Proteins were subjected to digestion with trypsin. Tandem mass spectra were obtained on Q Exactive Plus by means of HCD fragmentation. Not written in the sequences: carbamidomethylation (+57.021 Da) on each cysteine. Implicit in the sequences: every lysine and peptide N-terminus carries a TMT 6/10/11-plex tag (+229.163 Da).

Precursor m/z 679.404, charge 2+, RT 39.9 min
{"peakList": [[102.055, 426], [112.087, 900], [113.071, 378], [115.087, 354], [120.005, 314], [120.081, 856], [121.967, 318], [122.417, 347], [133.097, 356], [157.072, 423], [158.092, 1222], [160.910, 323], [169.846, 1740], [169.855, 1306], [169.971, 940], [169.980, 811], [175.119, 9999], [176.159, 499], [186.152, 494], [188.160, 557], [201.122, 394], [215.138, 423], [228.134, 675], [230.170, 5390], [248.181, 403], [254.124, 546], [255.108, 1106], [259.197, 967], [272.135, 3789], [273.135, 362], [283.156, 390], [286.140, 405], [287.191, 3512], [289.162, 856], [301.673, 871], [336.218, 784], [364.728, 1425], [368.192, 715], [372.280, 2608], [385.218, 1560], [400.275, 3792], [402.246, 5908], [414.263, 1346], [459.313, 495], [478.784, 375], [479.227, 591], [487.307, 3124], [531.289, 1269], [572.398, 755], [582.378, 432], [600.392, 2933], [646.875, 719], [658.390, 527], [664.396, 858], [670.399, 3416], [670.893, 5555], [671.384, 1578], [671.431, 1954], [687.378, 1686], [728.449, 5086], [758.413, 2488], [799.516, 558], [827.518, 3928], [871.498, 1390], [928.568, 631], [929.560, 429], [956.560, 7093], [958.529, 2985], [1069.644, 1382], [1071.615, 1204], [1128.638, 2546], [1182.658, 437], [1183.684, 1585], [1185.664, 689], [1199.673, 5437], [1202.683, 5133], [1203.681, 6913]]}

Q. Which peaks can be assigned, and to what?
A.
- y1, 175.119
- y2, 289.162
- y3, 402.246
- y4, 531.289
- y6, 687.378
- y7, 758.413
- y8, 871.498
- y9, 958.529
- y10, 1071.615
- b1, 287.191
- b2, 400.275
- b3, 487.307
- b4, 600.392
- b5, 671.431
- b6, 728.449
- b7, 827.518
- b8, 956.560
- b9, 1069.644
- b10, 1183.684
- y1-17, 158.092
- y2-17, 272.135
- y3-17, 385.218
- b4-18, 582.378
- a1, 259.197
- a2, 372.280
- a3, 459.313
- a4, 572.398
- a8, 928.568
- p-18(2+), 670.399
- p-17(2+), 670.893
- internal LS, 201.122
- internal LN, 228.134
- internal GVE, 286.140
- imm. E, 102.055
- imm. R-17, 112.087
- whole tag, 230.170

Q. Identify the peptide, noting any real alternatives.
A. GLSLAGVELNR - 99%

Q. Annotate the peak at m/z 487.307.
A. m/z 487.307 is identified as b3, representing the first 3 residues (GLS), charge 1+.